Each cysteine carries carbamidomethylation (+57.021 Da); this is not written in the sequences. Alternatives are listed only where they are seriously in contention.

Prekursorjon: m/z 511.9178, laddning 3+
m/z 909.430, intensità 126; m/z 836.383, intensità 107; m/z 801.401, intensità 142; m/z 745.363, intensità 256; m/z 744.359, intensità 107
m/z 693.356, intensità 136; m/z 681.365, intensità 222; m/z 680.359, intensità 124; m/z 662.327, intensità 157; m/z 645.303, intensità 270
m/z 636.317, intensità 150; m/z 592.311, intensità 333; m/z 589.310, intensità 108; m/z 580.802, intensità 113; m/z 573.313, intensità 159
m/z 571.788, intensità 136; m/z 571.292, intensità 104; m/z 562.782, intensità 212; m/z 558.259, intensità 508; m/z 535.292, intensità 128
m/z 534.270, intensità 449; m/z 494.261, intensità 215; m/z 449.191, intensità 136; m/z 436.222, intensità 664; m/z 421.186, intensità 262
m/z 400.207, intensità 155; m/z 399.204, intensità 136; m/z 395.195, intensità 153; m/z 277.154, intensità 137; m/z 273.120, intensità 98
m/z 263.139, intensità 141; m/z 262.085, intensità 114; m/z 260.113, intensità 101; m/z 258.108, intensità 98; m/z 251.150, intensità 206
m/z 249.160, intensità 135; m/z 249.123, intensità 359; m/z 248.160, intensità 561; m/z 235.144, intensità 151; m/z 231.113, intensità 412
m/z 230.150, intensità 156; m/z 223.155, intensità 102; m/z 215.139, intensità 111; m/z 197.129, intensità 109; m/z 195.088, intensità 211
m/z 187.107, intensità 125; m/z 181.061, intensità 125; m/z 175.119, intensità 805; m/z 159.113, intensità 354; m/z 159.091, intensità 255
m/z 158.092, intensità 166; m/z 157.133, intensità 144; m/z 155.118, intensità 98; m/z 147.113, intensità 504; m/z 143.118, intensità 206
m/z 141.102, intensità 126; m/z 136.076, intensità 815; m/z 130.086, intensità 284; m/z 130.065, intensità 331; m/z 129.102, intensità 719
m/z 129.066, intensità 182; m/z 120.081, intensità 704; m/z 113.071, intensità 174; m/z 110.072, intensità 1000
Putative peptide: NM[Oxidation]LHITDTGVGMTK [confident, 99%]
Modified residues: oxidation on M2 | Molecular formula: C63H108N18O22S2 | Calculated monoisotopic mass: 1532.7327 Da | Mass error: -0.7 ppm | Stretches of unproven order: N1-M2, L3-I5, T6-D7, G11-M12
Matched peaks:
- y1, 147.11
- y2, 248.16
- y4, 436.22
- y5, 535.29
- y6, 592.31
- y7, 693.36
- y9, 909.43
- b2, 262.09
- y1-H2O, 129.10
- y1-NH3, 130.09
- y2-H2O, 230.15
- y11-H2O^2, 571.29
- immonium H, 110.07
- y11-H2O^2 M+1, 571.79

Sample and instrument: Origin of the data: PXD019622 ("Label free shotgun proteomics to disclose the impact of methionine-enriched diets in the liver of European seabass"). This sample is of Dicentrarchus labrax origin. Sample details: material: liver; time: 85 days of feeding. Proteins were digested with trypsin. These spectra were measured on Q Exactive.